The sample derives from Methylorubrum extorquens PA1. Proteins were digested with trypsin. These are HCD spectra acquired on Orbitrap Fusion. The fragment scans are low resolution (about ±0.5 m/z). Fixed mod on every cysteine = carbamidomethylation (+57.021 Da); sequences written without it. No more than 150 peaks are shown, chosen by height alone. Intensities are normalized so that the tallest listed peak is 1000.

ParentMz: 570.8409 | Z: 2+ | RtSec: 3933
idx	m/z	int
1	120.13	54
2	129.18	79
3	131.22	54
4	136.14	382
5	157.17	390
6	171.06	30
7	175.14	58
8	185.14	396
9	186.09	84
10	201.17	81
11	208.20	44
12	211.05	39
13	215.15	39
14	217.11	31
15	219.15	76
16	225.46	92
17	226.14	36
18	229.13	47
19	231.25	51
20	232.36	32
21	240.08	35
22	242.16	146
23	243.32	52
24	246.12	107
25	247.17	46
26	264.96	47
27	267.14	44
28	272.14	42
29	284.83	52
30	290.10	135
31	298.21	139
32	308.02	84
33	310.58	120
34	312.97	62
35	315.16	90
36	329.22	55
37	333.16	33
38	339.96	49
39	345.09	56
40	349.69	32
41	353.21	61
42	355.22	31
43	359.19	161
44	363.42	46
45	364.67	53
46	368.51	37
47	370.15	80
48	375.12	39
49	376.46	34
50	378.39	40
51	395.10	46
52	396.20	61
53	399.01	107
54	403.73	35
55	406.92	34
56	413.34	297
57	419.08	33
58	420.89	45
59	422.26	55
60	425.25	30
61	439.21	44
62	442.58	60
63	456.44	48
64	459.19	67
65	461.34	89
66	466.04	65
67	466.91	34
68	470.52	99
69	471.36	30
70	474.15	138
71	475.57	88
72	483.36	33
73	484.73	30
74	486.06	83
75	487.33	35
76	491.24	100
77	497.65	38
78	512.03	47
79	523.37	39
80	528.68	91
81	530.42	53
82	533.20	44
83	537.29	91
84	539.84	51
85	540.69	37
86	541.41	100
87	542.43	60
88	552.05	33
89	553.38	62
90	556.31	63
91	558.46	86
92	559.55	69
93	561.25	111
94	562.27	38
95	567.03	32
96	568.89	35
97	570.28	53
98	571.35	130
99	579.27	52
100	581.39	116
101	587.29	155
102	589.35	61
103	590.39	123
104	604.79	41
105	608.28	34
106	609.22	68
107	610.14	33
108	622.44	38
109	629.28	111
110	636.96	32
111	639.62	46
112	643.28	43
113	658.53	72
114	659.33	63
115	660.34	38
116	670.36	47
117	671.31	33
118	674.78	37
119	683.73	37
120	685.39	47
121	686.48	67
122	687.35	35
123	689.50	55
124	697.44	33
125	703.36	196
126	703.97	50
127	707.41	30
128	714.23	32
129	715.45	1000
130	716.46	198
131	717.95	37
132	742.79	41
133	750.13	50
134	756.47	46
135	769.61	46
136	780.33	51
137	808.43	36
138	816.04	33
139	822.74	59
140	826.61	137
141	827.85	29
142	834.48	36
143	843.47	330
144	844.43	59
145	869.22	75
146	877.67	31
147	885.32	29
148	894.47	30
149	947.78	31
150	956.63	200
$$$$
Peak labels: 175.14 [y_1] | 246.12 [y_2] | 359.19 [y_3] | 474.15 [y_4] | 587.29 [y_5] | 715.45 [y_7] | 843.47 [y_8] | 956.63 [y_9] | 185.14 [b_2] | 298.21 [b_3] | 483.36 [b_5] | 697.44 [y_7-H2O] | 537.29 [b_6-NH3] | 157.17 [a_2] | 716.46 [y_7+i] | 844.43 [y_8+i]
Peptide: ALLQGALDIAR, probability 0.99
Mods: none; Monoisotopic mass: 1139.6663 Da; Explained intensity: 30%; Cleavages seen: 9 of 10; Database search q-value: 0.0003; Order not shown by the fragments: A1-L2